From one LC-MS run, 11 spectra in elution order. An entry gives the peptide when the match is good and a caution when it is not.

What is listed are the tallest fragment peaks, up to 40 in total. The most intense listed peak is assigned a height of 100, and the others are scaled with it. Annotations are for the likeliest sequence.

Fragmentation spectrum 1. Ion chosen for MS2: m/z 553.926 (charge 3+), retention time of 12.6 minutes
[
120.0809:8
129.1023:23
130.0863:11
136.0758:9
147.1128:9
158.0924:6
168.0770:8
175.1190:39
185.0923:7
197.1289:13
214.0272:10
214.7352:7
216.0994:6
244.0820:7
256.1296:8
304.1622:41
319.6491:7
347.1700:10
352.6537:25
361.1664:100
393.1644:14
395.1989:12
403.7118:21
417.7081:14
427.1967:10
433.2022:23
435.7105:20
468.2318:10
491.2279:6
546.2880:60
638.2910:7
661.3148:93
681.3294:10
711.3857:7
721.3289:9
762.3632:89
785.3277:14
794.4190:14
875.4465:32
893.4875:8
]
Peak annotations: 175.1190 -> y1, 304.1622 -> y2, 433.2022 -> y3, 546.2880 -> y4, 661.3148 -> y5, 762.3632 -> y6, 875.4465 -> y7, 638.2910 -> b5, 319.6491 -> b5^2, 785.3277 -> b6, 393.1644 -> b6^2, 158.0924 -> y1-NH3, 721.3289 -> b6-CH4SO, 491.2279 -> b8-H2O^2
Best match: NK[Carboxymethyl]HEAM[Oxidation]ITDLEER
Match probability: 0.70
Also possible: none of these 0.30

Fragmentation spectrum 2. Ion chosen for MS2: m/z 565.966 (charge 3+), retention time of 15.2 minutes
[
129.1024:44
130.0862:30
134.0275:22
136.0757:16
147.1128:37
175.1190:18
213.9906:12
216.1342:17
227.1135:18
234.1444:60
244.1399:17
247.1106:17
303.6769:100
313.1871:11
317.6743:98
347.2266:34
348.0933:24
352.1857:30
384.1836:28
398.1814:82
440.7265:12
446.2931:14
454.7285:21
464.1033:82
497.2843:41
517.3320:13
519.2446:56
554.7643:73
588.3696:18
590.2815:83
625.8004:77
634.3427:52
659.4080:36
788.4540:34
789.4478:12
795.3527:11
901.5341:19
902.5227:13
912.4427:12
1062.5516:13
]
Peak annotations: 147.1128 -> y1, 234.1444 -> y2, 347.2266 -> y3, 446.2931 -> y4, 517.3320 -> y5, 588.3696 -> y6, 659.4080 -> y7, 788.4540 -> y8, 901.5341 -> y9, 1062.5516 -> y10, 244.1399 -> b2, 497.2843 -> b5, 634.3427 -> b6, 317.6743 -> b6^2, 795.3527 -> b7, 398.1814 -> b7^2, 454.7285 -> b8^2, 519.2446 -> b9^2, 554.7643 -> b10^2, 590.2815 -> b11^2, 625.8004 -> b12^2, 129.1024 -> y1-H2O, 130.0862 -> y1-NH3, 216.1342 -> y2-H2O, 227.1135 -> b2-NH3, 313.1871 -> AAAV internal
Best match: SRPVGHC[+58.0055]LEAAAVLSK
Match probability: 0.90
Also possible: nothing close

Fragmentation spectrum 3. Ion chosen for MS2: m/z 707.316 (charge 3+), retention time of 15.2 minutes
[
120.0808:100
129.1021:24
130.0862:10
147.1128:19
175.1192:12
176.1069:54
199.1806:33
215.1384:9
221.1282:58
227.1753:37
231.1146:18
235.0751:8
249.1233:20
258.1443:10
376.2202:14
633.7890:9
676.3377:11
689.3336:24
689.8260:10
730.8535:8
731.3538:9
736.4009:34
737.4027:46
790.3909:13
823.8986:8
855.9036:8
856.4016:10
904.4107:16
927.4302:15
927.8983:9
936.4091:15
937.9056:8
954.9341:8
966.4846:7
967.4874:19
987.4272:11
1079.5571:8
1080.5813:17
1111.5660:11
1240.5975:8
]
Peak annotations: 147.1128 -> y1, 376.2202 -> y3, 676.3377 -> y5, 790.3909 -> y6, 927.4302 -> y7, 1111.5660 -> y9, 1240.5975 -> y10, 689.3336 -> y11^2, 855.9036 -> y14^2, 936.4091 -> y15^2, 249.1233 -> b2, 987.4272 -> b16^2, 129.1021 -> y1-H2O, 130.0862 -> y1-NH3, 258.1443 -> y2-NH3, 904.4107 -> y15-CH4SO^2, 927.8983 -> y15-NH3^2, 231.1146 -> b2-H2O, 221.1282 -> a2, 120.0808 -> imm(F), 856.4016 -> y14^2+i
Best match: FTC[+58.0055]SVM[+15.9949]HEALHNHYTQK
Match probability: 0.90
Also possible: nothing close

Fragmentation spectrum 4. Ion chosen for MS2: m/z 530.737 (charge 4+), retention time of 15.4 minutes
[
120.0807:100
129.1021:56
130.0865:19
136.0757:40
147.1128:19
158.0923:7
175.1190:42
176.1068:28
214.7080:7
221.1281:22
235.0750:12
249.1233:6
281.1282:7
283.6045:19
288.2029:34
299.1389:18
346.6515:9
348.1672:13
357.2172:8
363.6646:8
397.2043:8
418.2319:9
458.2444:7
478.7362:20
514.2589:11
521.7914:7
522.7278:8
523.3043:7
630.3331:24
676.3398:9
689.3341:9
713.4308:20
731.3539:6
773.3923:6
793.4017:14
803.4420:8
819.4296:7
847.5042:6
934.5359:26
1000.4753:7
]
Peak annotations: 147.1128 -> y1, 676.3398 -> y5, 689.3341 -> y11^2, 249.1233 -> b2, 129.1021 -> y1-H2O, 130.0865 -> y1-NH3, 221.1281 -> a2, 120.0807 -> imm(F), 136.0757 -> imm(Y)
Best match: FTC[+58.0055]SVM[+15.9949]HEALHNHYTQK
Match probability: 0.60
Also possible: none of these 0.40

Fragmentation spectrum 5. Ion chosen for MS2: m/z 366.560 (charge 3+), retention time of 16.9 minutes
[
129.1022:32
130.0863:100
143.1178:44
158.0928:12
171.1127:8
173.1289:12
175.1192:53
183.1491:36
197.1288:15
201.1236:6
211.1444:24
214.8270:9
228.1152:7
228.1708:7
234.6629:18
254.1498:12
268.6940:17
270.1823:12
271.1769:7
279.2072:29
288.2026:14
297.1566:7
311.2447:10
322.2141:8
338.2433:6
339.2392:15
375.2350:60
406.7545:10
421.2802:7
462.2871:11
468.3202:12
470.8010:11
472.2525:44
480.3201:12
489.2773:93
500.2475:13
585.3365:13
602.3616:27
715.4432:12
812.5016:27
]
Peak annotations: 175.1192 -> y1, 288.2026 -> y2, 375.2350 -> y3, 489.2773 -> y4, 602.3616 -> y5, 715.4432 -> y6, 812.5016 -> y7, 406.7545 -> y7^2, 462.2871 -> b8^2, 158.0928 -> y1-NH3, 271.1769 -> y2-NH3, 472.2525 -> y4-NH3, 585.3365 -> y5-NH3, 173.1289 -> SI-CO internal, 183.1491 -> PL-CO internal, 201.1236 -> SI internal, 211.1444 -> PL internal
Best match: VK[Carboxymethyl]PLLNSIR
Match probability: 0.60
Also possible: [Carboxymethyl]-VKPLLNSIR 0.05; none of these 0.35

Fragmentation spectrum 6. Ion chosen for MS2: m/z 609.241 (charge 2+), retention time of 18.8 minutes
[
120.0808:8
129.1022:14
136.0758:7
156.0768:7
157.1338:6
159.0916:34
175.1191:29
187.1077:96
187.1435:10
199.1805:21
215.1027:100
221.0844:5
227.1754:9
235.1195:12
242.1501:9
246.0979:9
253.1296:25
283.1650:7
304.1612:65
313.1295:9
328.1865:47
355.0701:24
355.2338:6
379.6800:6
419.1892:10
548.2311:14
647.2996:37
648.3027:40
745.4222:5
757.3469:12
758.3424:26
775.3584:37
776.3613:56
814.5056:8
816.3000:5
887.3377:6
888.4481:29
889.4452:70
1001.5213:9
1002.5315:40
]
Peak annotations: 156.0768 -> y1, 253.1296 -> y2, 816.3000 -> y6, 887.3377 -> y7, 235.1195 -> y2-H2O, 313.1295 -> b3-H2O, 159.0916 -> imm(W)
Best match: GSWAC[+58.0055]C[+58.0055]QLPH
Match probability: 0.70
Also possible: none of these 0.30

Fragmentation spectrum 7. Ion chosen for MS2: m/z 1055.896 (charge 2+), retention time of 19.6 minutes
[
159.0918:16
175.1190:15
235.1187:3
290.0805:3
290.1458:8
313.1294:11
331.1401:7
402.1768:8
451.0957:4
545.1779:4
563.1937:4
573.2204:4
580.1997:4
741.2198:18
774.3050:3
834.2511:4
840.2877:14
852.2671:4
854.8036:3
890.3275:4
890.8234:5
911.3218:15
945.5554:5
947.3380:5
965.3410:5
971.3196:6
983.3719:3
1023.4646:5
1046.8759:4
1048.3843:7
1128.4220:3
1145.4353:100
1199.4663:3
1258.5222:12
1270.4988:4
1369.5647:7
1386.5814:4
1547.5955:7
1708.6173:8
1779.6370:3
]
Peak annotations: 175.1190 -> y1, 290.1458 -> y2, 580.1997 -> y4, 741.2198 -> y5, 840.2877 -> y6, 911.3218 -> y7, 1048.3843 -> y8, 1145.4353 -> y9, 573.2204 -> y9^2, 1258.5222 -> y10, 1386.5814 -> y11, 1547.5955 -> y12, 774.3050 -> y12^2, 1708.6173 -> y13, 854.8036 -> y13^2, 1779.6370 -> y14, 890.3275 -> y14^2, 983.3719 -> y15^2, 331.1401 -> b3, 402.1768 -> b4, 563.1937 -> b5, 852.2671 -> b7, 965.3410 -> b8, 1199.4663 -> b10, 1270.4988 -> b11, 1369.5647 -> b12, 1128.4220 -> y9-NH3, 313.1294 -> b3-H2O, 545.1779 -> b5-H2O, 834.2511 -> b7-H2O, 947.3380 -> b8-H2O, 1046.8759 -> precursor-NH3^2, 235.1187 -> PH internal, 290.0805 -> C[+58.0055]Q internal, 451.0957 -> C[+58.0055]C[+58.0055]Q internal, 159.0918 -> imm(W), 890.8234 -> y14^2+i
Best match: GSWAC[+58.0055]C[+58.0055]QLPHAVC[+58.0055]C[+58.0055]EDR via the M+1 peak
Match probability: 0.90
Also possible: nothing close

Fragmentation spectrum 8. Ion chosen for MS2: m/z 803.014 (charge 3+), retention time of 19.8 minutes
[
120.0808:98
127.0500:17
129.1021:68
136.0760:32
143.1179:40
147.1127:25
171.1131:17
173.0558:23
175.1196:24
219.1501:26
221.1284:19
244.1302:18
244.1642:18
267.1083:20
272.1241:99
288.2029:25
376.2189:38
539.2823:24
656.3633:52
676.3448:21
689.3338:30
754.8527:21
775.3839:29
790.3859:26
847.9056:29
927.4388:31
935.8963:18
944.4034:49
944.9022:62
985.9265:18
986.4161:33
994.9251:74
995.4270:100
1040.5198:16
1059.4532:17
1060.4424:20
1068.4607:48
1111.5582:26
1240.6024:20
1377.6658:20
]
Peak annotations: 147.1127 -> y1, 376.2189 -> y3, 539.2823 -> y4, 676.3448 -> y5, 790.3859 -> y6, 927.4388 -> y7, 1040.5198 -> y8, 1111.5582 -> y9, 1240.6024 -> y10, 1377.6658 -> y11, 689.3338 -> y11^2, 944.4034 -> y15^2, 994.9251 -> y16^2, 1068.4607 -> y17^2, 173.0558 -> b2, 272.1241 -> b3, 129.1021 -> y1-H2O, 935.8963 -> y15-NH3^2, 985.9265 -> y16-H2O^2, 986.4161 -> y16-NH3^2, 1059.4532 -> y17-H2O^2, 244.1302 -> a3, 267.1083 -> HE internal, 120.0808 -> imm(F), 136.0760 -> imm(Y), 944.9022 -> y15^2+i, 995.4270 -> y16^2+i
Best match: GDVFTC[+58.0055]SVM[+31.9898]HEALHNHYTQK
Match probability: 0.25
Also possible: none of these 0.75

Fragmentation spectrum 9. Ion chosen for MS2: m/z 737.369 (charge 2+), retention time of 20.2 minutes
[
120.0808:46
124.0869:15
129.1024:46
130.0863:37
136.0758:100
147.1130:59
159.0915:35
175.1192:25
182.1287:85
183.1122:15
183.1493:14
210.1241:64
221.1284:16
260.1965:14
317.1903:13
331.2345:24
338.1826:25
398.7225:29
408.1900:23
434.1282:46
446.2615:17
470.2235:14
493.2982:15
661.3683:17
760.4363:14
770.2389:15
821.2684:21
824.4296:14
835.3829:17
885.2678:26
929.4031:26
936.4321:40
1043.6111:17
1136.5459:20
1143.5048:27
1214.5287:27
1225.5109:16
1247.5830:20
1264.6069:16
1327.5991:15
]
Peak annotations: none
Best match: unknown

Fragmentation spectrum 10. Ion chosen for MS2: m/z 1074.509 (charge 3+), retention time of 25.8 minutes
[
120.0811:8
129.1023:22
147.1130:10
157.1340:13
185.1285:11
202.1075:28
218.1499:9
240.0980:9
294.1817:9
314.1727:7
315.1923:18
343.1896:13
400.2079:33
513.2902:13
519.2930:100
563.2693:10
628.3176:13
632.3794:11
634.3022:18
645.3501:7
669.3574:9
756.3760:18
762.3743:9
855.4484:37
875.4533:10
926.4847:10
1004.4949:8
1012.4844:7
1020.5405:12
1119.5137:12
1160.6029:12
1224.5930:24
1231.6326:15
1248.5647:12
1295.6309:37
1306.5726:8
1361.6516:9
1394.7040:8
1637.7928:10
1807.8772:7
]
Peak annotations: 147.1130 -> y1, 218.1499 -> y2, 563.2693 -> y5, 634.3022 -> y6, 762.3743 -> y7, 875.4533 -> y8, 1004.4949 -> y9, 1119.5137 -> y10, 1248.5647 -> y11, 185.1285 -> b2, 314.1727 -> b3, 669.3574 -> b6, 1361.6516 -> b11, 129.1023 -> y1-H2O, 157.1340 -> a2
Best match: ALEQQVEEM[Oxidation]K[Carboxymethyl]TQLEELEDELQATEDAK
Match probability: 0.35
Also possible: none of these 0.65

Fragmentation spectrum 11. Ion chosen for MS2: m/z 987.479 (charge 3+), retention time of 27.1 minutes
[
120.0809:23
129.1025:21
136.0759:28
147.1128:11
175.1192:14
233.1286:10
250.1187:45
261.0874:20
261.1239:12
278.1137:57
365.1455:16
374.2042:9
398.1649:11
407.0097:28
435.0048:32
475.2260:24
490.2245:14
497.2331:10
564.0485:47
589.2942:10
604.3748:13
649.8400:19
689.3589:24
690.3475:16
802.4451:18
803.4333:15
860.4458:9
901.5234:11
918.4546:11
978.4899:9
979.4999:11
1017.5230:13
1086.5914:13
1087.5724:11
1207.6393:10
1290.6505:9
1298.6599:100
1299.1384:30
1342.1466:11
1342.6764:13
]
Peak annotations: none
Best match: no confident match

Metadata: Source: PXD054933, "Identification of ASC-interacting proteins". The sample derives from Mus musculus. Immunoprecipitation-mass spectrometry with an anti-ASC antibody was used to find proteins that interact with ASC during NLRP3 inflammasome stimulation. Wild-type and Asc knockout mouse bone marrow-derived macrophages were stimulated with LPS and ATP. The knockout IP serves as the background control. The sample: material: bone marrow-derived macrophages; genotype: wild type; treatment: LPS plus ATP; dose: LPS 500 ng/mL, ATP 5 mM; extract: anti-ASC immunoprecipitation. The proteins underwent trypsin digestion. Acquisition: HCD on Q Exactive HF.